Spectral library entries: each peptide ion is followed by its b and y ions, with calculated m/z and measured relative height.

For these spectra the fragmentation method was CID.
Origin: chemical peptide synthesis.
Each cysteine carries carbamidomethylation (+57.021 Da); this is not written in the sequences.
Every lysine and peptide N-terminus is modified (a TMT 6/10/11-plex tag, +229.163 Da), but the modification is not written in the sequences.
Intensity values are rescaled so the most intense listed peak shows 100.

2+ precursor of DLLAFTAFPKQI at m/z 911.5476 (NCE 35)
[345.197, 15] b1
[458.281, 17] b2
[466.792, 2] y6(2+)
[571.365, 26] b3
[617.418, 2] y3
[626.369, 4] y9(2+)
[642.402, 32] b4
[714.471, 57] y4
[781.971, 100] b10(2+)
[789.471, 21] b5
[846.000, 28] b11(2+)
[861.540, 26] y5
[890.518, 15] b6
[932.577, 13] y6
[961.556, 15] b7
[1033.624, 23] y7
[1108.624, 17] b8
[1180.693, 19] y8
[1251.730, 17] y9
[1364.814, 6] y10
[1477.898, 4] y11

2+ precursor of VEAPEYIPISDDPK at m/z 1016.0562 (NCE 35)
[329.239, 3] b1
[376.276, 6] y1
[458.281, 13] b2
[473.328, 100] y2
[529.318, 14] b3
[588.355, 10] y3
[703.382, 1] y4
[755.414, 9] b5
[790.414, 3] y5
[903.498, 3] y6
[918.477, 23] b6
[1000.551, 31] y7
[1031.561, 37] b7
[1113.635, 4] y8
[1128.614, 6] b8
[1241.698, 6] b9
[1276.699, 4] y9
[1328.730, 2] b10
[1443.757, 22] b11
[1502.794, 18] y11
[1558.784, 96] b12
[1573.831, 6] y12
[1702.874, 3] y13

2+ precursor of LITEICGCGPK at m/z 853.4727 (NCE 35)
[343.254, 51] b1
[376.276, 14] y1
[456.338, 48] b2
[473.328, 32] y2
[530.350, 43] y3
[557.386, 24] b3
[575.283, 1] y8(2+)
[625.807, 1] y9(2+)
[682.349, 2] y10(2+)
[686.429, 100] b4
[690.381, 17] y4
[747.402, 63] y5
[799.513, 81] b5
[907.433, 98] y6
[959.543, 35] b6
[1016.565, 14] b7
[1020.517, 62] y7
[1149.559, 39] y8
[1176.595, 23] b8
[1233.617, 23] b9
[1250.607, 86] y9
[1330.670, 3] b10
[1363.691, 66] y10

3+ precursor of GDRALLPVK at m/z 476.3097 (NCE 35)
[279.664, 20] b3(2+)
[287.192, 28] b1
[315.182, 6] b4(2+)
[343.244, 2] y4(2+)
[371.724, 20] b5(2+)
[376.276, 35] y1
[402.219, 17] b2
[428.266, 56] b6(2+)
[513.355, 25] y7(2+)
[526.327, 12] b8(2+)
[570.869, 3] y8(2+)
[572.397, 100] y3
[629.357, 1] b4
[685.481, 8] y4
[742.441, 3] b5
[798.565, 3] y5
[855.525, 8] b6
[869.602, 4] y6
[1051.646, 2] b8

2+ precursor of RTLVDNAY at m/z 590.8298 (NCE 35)
[182.081, 2] y1
[253.118, 1] y2
[350.239, 4] b4(2+)
[386.271, 2] b1
[407.753, 100] b5(2+)
[464.774, 21] b6(2+)
[482.188, 2] y4
[487.319, 4] b2
[500.293, 42] b7(2+)
[699.471, 2] b4
[814.498, 3] b5
[928.541, 1] b6
[999.578, 3] b7

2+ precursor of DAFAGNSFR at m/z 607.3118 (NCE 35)
[175.119, 6] y1
[262.135, 1] y4(2+)
[322.187, 8] y2
[345.197, 71] b1
[409.219, 5] y3
[416.234, 32] b2
[523.262, 4] y4
[563.303, 68] b3
[580.284, 23] y5
[634.340, 55] b4
[651.321, 31] y6
[691.361, 28] b5
[798.389, 42] y7
[805.404, 39] b6
[869.426, 100] y8
[892.436, 52] b7
[1039.505, 25] b8

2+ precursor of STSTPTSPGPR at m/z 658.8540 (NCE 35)
[272.172, 5] y2
[317.202, 27] b1
[418.250, 22] b2
[426.246, 49] y4
[505.282, 32] b3
[513.278, 14] y5
[606.330, 86] b4
[614.326, 8] y6
[711.378, 81] y7
[804.430, 35] b6
[812.426, 30] y8
[891.462, 100] b7
[899.458, 41] y9
[1000.506, 54] y10
[1045.536, 24] b9
[1142.589, 8] b10